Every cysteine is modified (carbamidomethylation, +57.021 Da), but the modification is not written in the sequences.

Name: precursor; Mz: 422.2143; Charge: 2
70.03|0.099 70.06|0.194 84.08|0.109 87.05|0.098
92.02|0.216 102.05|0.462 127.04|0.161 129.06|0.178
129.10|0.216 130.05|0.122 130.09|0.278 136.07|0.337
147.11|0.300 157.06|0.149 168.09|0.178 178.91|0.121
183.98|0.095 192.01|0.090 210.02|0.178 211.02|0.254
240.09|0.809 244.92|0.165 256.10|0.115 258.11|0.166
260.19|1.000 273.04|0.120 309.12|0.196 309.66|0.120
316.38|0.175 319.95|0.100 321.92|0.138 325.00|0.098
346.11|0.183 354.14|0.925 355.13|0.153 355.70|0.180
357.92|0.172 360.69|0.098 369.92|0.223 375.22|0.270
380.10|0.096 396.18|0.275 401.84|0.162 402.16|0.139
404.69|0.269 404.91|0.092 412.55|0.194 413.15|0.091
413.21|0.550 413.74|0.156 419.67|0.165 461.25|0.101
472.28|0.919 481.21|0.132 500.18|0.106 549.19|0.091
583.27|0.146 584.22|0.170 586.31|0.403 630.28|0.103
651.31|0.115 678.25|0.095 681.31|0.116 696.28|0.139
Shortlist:
#1 EQNPDIK: 0.98
Mods: none
Precursor error: +0.8 ppm
Backbone bonds with an ion: 5 of 6
Protein match: Cysteine synthase (L484_006184, W9QVD8)
Measured neutral mass: 842.414 Da
Stretches of unproven order: E1-Q2
Annotated peaks:
70.06	imm P
87.05	imm N
102.05	a1
130.09	y1-NH3
147.11	y1
240.09	b2-H2O
258.11	b2
260.19	y2
354.14	b3-H2O
355.13	b3-NH3
375.22	y3
413.21	p-H2O++
472.28	y4
586.31	y5

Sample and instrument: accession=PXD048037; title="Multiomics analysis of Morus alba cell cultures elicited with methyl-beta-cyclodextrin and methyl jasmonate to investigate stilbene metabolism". In terms of species, the sample is from Morus alba. Experimental condition: material: suspension culture cells; extract: total protein, phenol extraction, tryptic digest. The peptides result from digestion with trypsin. Mass spectrometer 6550 iFunnel Q-TOF LC/MS, fragmentation CID.